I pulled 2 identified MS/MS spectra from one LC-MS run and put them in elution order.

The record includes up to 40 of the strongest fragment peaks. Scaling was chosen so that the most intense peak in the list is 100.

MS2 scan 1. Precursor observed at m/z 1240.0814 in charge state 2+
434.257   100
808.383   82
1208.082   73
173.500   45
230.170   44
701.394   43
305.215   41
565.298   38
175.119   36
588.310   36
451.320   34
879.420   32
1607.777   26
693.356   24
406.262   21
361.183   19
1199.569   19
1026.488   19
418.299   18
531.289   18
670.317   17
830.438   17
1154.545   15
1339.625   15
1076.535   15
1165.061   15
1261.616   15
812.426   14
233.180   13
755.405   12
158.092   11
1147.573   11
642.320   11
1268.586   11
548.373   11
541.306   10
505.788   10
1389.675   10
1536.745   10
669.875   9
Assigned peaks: 175.119 (y1+ +R) | 361.183 (y3+ +GE) | 531.289 (y5+ +GL) | 588.310 (y6+ +G) | 701.394 (y7+ +L) | 830.438 (y8+ +E) | 434.257 (b1+ +[+304.2071]-E) | 565.298 (b2+ +M) | 693.356 (b3+ +Q) | 808.383 (b4+ +D) | 879.420 (b5+ +A) | 1026.488 (b6+ +F) | 1154.545 (b7+ +Q) | 1268.586 (b8+ +N) | 1339.625 (b9+ +A) | 158.092 (y1-NH3+) | 812.426 (y8-H2O+) | 1076.535 (y10-CH4SO+) | 1147.573 (y11-CH4SO+) | 1261.616 (y12-CH4SO+) | 1389.675 (y13-CH4SO+) | 1536.745 (y14-CH4SO+) | 1607.777 (y15-CH4SO+) | 406.262 (a1+) | 1208.082 (parent-CH4SO++) | 305.215 (whole tag)
Sequence: [+304.2071]-EMQDAFQNAYM[+15.9949]ELGGLGER, 99%
Calculated monoisotopic mass: 2478.1480 Da
Intensity explained: 74%
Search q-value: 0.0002
Organism: Rattus norvegicus

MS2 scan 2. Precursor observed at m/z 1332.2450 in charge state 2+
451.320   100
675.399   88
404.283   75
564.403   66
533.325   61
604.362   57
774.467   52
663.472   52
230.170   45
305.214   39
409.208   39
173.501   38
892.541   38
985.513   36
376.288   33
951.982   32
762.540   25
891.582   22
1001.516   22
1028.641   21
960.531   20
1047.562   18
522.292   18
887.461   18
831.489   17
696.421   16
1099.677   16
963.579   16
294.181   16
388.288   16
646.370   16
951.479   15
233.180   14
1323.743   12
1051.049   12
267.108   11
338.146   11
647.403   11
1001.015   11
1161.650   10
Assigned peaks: 451.320 (y1+ +K[+304.2071]) | 564.403 (y2+ +L) | 663.472 (y3+ +V) | 762.540 (y4+ +V) | 891.582 (y5+ +E) | 1028.641 (y6+ +H) | 1099.677 (y7+ +A) | 404.283 (b1+ +[+304.2071]-V) | 533.325 (b2+ +E) | 604.362 (b3+ +A) | 675.399 (b4+ +A) | 774.467 (b5+ +V) | 831.489 (b6+ +G) | 960.531 (b7+ +E) | 1047.562 (b8+ +S) | 951.479 (b15++) | 1001.015 (b16++ +V) | 376.288 (a1+) | 647.403 (a4+) | 1323.743 (parent-NH3++) | 267.108 (HE internal) | 338.146 (EAH internal) | 305.214 (whole tag) | 951.982 (b15++ iso1) | 1001.516 (b16++ iso1)
Sequence: [+304.2071]-VEAAVGESLFQEAHEVVLK[+304.2071], 99%
Calculated monoisotopic mass: 2662.4827 Da
Intensity explained: 72%
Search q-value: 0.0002
Organism: Rattus norvegicus

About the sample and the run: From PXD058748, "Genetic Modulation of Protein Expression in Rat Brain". Species sampled: Rattus norvegicus. Sample details: material: whole brain. The peptides result from digestion with trypsin. Fragmentation was carried out by HCD, with Orbitrap Fusion as the instrument.